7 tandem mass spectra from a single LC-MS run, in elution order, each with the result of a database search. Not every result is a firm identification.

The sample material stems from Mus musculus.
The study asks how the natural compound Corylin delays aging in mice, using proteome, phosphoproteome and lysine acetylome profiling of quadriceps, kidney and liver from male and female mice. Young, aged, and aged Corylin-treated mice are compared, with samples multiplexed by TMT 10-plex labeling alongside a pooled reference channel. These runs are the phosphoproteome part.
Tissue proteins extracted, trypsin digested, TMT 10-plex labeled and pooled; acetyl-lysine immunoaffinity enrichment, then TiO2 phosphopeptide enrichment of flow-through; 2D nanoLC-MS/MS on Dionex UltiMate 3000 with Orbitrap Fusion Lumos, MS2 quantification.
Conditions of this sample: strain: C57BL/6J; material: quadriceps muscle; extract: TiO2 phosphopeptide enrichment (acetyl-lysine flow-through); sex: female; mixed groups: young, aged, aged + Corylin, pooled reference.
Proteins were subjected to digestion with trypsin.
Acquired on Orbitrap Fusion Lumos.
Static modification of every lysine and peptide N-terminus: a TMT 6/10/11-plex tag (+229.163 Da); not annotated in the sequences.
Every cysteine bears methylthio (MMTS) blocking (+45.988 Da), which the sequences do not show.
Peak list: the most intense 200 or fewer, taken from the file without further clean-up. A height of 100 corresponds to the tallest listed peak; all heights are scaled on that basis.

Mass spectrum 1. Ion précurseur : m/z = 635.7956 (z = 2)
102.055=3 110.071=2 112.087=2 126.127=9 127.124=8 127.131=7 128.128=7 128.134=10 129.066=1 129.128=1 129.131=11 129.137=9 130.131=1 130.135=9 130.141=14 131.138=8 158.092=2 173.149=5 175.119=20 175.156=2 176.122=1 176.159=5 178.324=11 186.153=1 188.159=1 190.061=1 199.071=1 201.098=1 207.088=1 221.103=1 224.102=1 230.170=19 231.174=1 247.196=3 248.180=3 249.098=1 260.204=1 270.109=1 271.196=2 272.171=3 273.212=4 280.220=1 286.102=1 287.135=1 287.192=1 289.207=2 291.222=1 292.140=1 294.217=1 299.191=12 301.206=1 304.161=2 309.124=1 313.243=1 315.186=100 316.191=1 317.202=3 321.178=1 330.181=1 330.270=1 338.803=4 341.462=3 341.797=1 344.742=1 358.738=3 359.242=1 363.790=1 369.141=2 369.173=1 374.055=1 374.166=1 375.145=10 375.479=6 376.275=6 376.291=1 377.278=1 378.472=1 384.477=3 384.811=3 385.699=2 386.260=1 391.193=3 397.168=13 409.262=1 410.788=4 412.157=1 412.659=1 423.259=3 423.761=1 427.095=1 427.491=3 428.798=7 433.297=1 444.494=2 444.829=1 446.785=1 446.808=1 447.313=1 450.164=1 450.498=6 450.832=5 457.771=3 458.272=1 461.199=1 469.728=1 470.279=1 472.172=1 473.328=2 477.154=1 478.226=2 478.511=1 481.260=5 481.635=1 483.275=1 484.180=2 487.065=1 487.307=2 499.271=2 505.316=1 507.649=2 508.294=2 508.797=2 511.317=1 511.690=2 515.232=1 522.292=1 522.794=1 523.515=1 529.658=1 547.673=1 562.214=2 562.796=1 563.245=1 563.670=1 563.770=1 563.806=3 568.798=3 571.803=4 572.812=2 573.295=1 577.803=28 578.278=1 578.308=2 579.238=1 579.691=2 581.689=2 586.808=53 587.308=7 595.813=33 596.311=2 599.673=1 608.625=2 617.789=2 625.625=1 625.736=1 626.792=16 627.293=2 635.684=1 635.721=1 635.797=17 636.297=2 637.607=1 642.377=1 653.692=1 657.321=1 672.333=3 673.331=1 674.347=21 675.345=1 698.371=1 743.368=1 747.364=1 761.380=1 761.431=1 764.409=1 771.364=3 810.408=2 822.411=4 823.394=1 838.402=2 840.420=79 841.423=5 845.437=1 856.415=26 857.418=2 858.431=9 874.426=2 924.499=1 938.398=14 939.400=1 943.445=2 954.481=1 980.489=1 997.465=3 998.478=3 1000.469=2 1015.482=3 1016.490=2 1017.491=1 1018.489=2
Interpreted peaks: no ion series assigned
Matches: no confident match

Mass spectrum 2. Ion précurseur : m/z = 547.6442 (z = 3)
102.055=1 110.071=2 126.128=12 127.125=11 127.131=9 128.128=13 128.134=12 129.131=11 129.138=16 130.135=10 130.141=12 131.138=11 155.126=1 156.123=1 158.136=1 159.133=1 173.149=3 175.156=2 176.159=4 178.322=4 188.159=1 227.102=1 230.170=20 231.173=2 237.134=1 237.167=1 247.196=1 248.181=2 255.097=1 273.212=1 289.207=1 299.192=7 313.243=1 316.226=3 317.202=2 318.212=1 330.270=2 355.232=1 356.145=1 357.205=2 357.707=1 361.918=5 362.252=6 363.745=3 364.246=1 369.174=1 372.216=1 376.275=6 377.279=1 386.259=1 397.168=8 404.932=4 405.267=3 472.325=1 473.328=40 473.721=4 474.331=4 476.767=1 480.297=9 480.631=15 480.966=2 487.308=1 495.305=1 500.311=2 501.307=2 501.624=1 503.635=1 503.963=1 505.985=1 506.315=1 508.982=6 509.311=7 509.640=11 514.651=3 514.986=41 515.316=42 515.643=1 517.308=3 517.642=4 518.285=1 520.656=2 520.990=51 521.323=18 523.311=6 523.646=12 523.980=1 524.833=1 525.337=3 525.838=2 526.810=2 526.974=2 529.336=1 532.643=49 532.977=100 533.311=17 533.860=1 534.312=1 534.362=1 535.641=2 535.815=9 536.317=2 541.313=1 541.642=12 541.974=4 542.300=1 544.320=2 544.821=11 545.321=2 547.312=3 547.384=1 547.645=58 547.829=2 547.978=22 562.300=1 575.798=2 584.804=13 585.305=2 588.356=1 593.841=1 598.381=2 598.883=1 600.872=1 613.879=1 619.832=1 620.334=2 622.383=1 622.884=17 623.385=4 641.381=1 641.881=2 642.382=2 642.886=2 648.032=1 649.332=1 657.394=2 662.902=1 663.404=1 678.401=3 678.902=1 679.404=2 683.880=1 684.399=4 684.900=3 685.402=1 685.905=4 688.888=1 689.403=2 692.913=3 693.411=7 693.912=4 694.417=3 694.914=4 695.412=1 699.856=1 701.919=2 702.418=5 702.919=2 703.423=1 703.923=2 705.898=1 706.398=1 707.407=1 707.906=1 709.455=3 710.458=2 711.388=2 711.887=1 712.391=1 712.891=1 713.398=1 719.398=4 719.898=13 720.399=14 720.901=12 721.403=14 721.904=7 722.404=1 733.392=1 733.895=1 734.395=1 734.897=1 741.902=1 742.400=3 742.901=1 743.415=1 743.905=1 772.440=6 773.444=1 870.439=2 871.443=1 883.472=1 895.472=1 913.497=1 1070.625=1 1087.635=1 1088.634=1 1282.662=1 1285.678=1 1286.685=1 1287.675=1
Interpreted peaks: no ion series assigned
Matches: unassigned

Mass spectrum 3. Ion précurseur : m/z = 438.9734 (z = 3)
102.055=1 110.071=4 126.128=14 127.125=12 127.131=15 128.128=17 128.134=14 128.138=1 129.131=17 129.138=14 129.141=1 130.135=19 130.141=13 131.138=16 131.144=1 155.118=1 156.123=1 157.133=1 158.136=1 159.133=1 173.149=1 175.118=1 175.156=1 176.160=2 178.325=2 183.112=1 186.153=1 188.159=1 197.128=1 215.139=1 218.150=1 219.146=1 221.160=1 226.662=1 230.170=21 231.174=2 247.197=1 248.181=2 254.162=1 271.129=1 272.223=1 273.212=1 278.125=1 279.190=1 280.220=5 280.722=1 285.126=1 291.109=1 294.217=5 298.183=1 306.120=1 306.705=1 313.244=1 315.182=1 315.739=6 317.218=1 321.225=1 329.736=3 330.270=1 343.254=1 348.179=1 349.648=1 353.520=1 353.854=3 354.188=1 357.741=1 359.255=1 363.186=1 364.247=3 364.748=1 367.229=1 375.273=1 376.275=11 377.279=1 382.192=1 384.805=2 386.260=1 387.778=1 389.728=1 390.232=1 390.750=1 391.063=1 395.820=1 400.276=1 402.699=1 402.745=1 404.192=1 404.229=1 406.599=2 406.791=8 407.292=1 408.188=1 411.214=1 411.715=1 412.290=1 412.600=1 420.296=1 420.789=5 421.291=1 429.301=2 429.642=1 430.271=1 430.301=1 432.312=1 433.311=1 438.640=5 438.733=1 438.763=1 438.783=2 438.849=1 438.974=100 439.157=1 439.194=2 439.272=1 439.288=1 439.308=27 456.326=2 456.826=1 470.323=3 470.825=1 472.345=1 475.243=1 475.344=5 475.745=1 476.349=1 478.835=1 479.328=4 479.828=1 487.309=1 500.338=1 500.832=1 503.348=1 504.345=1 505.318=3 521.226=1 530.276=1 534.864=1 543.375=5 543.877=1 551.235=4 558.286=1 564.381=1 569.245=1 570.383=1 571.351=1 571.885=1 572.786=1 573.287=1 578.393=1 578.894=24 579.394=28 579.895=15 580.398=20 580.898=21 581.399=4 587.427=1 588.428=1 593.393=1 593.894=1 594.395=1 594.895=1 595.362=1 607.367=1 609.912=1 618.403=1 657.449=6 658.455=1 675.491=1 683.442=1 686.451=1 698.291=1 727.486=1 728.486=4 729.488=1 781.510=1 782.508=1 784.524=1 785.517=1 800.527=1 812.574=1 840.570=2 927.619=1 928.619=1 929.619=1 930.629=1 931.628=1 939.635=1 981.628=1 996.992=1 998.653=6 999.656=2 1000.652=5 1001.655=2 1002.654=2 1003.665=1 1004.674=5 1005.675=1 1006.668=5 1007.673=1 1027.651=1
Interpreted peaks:
376.275  y(1)
475.344  y(2)
588.428  y(3)
343.254  b(1)
543.375  b(3)
727.486  b(5)
840.570  b(6)
939.635  b(7)
359.255  y(1)-17
438.974  prec^3
230.170  tag ion
126.128  reporter
127.125  reporter
127.131  reporter
128.128  reporter
128.134  reporter
128.138  reporter
129.131  reporter
129.138  reporter
129.141  reporter
130.135  reporter
130.141  reporter
131.138  reporter
131.144  reporter
231.174  tag ion isotope
377.279  y(1) isotope
476.349  y(2) isotope
Matches: {"ILSALIVK": 0.25, "other": 0.75}

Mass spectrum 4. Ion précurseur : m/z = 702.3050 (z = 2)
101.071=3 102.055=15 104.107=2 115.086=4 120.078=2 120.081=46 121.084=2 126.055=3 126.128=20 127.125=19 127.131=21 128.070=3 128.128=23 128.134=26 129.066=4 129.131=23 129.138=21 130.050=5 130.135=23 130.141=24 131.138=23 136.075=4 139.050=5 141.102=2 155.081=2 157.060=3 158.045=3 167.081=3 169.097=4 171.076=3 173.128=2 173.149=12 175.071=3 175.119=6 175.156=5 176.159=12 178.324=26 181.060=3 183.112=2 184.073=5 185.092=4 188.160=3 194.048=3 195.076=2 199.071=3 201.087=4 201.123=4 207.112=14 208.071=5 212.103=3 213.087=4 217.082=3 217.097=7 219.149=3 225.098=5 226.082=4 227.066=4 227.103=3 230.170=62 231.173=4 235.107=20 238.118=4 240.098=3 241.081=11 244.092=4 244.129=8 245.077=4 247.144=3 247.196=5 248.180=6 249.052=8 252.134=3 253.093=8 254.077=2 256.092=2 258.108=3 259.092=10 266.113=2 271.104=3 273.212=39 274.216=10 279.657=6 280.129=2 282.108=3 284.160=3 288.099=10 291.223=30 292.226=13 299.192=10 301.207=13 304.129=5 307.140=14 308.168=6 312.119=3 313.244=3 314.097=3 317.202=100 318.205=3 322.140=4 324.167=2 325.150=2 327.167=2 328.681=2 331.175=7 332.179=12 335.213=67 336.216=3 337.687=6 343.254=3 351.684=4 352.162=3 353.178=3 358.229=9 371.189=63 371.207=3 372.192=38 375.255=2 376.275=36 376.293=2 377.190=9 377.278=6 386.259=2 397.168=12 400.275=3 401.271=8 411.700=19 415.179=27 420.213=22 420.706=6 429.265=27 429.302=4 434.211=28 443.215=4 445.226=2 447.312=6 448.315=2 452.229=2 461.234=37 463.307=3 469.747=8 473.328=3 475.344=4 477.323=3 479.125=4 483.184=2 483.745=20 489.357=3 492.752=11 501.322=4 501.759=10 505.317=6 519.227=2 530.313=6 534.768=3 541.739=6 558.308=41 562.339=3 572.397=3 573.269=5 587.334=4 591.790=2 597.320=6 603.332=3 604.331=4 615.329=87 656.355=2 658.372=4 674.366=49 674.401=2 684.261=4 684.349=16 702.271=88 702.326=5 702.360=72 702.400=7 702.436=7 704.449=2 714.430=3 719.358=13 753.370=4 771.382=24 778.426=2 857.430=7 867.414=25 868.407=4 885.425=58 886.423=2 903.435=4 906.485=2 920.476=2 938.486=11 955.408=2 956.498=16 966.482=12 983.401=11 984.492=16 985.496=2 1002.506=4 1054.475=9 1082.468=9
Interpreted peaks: no ion series assigned
Matches: unassigned

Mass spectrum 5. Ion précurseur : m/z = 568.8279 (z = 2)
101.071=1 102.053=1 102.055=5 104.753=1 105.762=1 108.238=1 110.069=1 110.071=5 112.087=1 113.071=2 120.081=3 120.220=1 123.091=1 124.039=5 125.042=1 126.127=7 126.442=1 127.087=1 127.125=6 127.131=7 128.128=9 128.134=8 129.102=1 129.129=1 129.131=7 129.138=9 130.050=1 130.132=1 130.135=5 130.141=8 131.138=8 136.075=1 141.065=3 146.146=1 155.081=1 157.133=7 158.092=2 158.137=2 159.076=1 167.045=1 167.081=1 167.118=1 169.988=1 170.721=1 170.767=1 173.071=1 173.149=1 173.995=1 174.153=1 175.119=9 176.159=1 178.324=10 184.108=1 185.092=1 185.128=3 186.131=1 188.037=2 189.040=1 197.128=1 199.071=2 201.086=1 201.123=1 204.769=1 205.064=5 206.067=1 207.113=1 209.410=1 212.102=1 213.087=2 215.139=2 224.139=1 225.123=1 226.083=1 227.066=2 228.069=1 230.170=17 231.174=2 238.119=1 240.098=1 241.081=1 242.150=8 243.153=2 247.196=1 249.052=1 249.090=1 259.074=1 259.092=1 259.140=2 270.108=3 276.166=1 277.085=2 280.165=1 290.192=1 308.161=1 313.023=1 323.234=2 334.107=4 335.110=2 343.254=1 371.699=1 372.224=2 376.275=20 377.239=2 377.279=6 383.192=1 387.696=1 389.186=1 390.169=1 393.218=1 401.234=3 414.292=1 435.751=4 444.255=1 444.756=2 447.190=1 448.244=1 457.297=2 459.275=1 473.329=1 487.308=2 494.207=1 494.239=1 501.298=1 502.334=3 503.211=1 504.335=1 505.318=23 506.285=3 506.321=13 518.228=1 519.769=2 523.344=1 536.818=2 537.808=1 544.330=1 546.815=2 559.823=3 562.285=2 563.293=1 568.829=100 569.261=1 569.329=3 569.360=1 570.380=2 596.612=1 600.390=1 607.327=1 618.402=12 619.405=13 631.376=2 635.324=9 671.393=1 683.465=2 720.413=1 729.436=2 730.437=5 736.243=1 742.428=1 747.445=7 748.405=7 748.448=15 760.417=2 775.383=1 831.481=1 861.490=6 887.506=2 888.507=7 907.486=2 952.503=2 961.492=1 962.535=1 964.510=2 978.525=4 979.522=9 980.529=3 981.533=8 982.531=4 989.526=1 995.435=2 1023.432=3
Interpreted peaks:
175.119  y(1)
276.166  y(2)
502.334  y(4)
631.376  y(5)
760.417  y(6)
377.239  b(1)
506.285  b(2)
635.324  b(3)
748.405  b(4)
861.490  b(5)
962.535  b(6)
158.092  y(1)-17
259.140  y(2)-17
372.224  y(3)-17
607.327  a(3)
720.413  a(4)
559.823  prec-18^2
568.829  prec^2
102.055  imm. E
112.087  imm. R-17
120.081  imm. F
230.170  tag ion
126.127  reporter
127.125  reporter
127.131  reporter
128.128  reporter
128.134  reporter
129.129  reporter
129.131  reporter
129.138  reporter
130.132  reporter
130.135  reporter
130.141  reporter
131.138  reporter
231.174  tag ion isotope
569.329  prec^2 isotope
Matches: {"FEEILTR": 0.80, "other": 0.20}

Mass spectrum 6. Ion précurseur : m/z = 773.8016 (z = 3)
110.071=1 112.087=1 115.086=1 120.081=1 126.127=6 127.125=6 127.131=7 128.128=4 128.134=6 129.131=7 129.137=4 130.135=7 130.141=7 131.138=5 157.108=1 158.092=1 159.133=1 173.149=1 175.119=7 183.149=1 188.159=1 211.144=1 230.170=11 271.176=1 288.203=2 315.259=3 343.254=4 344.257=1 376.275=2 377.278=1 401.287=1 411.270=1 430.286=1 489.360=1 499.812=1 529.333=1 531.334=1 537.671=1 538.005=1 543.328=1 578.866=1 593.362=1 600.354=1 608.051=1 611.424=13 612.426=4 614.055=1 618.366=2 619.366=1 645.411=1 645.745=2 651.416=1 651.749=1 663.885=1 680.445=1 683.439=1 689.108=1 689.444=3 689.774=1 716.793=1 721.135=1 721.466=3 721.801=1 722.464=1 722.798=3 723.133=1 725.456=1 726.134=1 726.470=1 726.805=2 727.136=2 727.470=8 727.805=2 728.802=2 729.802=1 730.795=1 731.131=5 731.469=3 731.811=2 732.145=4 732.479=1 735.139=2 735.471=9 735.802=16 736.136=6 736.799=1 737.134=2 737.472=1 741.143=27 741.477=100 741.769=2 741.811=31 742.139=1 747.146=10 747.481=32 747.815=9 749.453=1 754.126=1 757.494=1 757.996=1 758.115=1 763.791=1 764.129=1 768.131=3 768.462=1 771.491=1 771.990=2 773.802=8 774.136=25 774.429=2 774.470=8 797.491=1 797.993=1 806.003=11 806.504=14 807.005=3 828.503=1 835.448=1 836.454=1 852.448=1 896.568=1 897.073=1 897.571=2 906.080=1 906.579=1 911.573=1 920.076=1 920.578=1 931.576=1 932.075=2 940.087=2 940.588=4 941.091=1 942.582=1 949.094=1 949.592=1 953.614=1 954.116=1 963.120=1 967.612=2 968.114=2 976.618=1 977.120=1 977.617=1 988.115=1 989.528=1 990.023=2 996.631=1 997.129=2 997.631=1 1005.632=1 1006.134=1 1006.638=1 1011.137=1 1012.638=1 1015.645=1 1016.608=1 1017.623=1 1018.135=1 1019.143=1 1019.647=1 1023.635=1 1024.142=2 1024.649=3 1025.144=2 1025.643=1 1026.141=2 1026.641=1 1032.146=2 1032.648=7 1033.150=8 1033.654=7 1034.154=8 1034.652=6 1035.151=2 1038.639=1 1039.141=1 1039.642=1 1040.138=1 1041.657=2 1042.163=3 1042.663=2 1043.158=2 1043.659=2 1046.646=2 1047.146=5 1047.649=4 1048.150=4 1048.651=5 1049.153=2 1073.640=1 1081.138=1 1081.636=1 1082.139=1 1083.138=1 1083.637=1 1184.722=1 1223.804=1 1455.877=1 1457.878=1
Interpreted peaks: no ion series assigned
Matches: unknown

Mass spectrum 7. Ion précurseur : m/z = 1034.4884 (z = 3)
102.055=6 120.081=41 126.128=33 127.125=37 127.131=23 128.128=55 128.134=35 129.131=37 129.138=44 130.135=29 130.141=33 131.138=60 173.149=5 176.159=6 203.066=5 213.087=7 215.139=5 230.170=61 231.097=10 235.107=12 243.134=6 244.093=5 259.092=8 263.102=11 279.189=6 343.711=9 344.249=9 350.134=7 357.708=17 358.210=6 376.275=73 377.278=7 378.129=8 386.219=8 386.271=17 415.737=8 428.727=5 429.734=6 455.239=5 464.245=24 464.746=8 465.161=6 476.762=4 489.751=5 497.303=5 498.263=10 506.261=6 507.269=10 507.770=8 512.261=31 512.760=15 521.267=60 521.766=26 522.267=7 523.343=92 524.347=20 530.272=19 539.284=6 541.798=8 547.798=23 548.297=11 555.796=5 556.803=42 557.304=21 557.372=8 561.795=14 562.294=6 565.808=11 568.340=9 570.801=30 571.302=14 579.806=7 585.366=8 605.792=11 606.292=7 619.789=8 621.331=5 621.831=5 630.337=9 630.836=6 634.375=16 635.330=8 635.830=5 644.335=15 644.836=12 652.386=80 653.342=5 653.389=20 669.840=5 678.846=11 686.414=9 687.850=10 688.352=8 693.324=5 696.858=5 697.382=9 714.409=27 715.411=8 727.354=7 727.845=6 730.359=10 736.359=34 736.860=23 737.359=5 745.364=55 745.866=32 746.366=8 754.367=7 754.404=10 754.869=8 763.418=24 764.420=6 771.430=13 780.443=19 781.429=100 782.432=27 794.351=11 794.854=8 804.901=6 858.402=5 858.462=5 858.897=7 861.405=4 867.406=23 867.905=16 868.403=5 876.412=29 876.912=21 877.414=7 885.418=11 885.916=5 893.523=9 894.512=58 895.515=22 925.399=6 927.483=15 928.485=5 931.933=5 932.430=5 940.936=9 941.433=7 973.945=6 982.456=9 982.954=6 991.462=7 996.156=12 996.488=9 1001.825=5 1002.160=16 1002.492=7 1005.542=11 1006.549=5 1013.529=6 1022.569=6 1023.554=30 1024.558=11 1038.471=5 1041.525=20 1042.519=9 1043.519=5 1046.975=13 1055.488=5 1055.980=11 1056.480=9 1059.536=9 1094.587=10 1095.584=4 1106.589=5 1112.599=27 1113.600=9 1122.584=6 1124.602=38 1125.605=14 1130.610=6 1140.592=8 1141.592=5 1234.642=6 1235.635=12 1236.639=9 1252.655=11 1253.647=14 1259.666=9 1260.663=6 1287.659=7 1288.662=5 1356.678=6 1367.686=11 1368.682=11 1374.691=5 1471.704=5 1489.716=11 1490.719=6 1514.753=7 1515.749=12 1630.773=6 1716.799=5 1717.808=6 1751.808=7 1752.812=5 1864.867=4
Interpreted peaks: no ion series assigned
Matches: none found